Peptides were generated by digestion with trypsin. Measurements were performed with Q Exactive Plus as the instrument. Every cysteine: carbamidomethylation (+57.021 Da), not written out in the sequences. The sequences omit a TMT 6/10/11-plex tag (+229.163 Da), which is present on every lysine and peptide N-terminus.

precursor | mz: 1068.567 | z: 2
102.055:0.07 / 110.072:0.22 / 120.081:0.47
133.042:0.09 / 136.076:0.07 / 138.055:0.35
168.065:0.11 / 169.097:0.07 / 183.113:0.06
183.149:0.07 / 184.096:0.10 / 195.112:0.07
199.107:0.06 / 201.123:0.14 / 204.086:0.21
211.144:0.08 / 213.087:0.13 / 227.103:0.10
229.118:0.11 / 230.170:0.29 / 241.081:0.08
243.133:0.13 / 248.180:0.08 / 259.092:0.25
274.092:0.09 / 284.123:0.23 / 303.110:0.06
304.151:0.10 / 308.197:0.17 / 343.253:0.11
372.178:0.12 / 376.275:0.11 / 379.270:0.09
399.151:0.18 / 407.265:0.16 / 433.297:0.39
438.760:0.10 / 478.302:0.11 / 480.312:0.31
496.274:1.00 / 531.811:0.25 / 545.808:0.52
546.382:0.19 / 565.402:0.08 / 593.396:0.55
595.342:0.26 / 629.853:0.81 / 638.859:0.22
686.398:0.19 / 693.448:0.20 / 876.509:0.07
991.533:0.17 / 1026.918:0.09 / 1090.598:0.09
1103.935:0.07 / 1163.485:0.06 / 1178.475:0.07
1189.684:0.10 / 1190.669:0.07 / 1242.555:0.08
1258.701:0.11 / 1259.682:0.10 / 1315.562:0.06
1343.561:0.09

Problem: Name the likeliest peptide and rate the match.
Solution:
1. LHLPADDVVSIIEEVEE | 0.99

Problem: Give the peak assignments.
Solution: 629.853 b10-H2O++, 593.396 b3, 545.808 b8++, 480.312 b2, 230.170 whole tag, 595.342 b9++, 259.092 y2-H2O, 284.123 int. PAD, 110.072 imm H, 638.859 b10++, 686.398 b11-H2O++, 399.151 int. PADD, 991.533 b7, 372.178 int. IEE, 1258.701 b10-H2O, 343.253 b1, 1189.684 b9, 1090.598 b8, 565.402 a3, 102.055 imm E, 876.509 b6